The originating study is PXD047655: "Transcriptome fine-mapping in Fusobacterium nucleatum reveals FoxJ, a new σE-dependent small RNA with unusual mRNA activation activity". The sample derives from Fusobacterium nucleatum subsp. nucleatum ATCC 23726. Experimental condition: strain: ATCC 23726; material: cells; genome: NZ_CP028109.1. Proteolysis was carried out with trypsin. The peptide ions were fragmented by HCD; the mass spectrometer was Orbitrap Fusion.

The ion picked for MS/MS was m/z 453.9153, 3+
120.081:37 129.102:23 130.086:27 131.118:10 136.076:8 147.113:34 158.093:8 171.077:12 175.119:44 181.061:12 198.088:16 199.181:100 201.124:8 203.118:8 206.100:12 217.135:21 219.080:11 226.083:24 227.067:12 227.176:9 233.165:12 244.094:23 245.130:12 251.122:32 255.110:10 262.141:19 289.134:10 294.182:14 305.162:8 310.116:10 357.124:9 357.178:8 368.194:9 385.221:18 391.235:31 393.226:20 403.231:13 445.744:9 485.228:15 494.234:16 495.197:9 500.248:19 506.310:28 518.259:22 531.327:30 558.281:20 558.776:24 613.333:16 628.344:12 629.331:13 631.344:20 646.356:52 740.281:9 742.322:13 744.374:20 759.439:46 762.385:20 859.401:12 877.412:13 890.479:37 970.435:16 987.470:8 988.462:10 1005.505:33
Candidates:
1. LIQDMIDRLDK | 50%
2. IIQDMIDRLDK | 50%
Observed mass: 1358.724 Da
Fragment ions for the leading candidate:
ion	m/z
y(1)-H2O	129.102
y(1)-NH3	130.086
y(1)	147.113
a(2)	199.181
b(2)	227.176
y(2)	262.141
int IQD	357.178
int IDR	385.221
y(7)^2	445.744
int DRLD	500.248
y(4)	531.327
y(9)-H2O^2	558.281
y(9)-NH3^2	558.776
y(5)-H2O	628.344
y(5)-NH3	629.331
y(5)	646.356
y(6)	759.439
y(7)	890.479
y(8)	1005.505